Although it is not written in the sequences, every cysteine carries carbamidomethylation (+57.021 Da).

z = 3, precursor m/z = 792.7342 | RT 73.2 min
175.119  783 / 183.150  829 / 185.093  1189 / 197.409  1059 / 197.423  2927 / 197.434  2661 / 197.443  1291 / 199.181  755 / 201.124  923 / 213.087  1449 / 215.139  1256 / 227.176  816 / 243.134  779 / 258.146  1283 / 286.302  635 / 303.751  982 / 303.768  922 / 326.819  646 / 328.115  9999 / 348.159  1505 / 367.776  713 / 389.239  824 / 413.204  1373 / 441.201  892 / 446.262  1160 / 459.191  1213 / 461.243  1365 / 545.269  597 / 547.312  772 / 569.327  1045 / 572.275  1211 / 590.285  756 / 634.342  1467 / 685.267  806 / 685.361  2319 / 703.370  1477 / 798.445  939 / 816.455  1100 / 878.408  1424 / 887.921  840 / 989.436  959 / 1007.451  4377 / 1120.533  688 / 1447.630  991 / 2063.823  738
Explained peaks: 215.14 a2; 243.13 b2; 258.15 y2-18; 328.12 int(PDD); 348.16 int(LSM(+15.99)); 389.24 y3; 413.20 b4-64; 441.20 int(LPDD); 446.26 y4; 459.19 b4-18; 461.24 int(LSM(+15.99)I); 547.31 y5; 572.28 b5-18; 590.29 b5; 634.34 y6; 685.27 int(PDDIED); 685.36 b6-18; 703.37 b6; 798.45 b7-18; 816.46 b7; 878.41 y8; 989.44 y9-18; 1007.45 y9; 1120.53 y10; 1447.63 y13
Sequence: ELSM(+15.99)IILLPDDIEDESTGLEK 0.99
Calculated monoisotopic mass: 2375.1665 Da; Precursor mass error: +6.0 ppm; Bond coverage: 12 of 20; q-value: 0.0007; Neutral mass: 2375.181 Da; Stretches of unproven order: E1-L2, S3-I5, P9-D11, D14-E15, L19-K21

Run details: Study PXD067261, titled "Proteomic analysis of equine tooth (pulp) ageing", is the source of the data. Organism of origin: Equus caballus. Sample details: material: dental pulp of cheek tooth; extract: guanidine hydrochloride extract. The protease used was trypsin. Analysis was carried out on Q Exactive HF.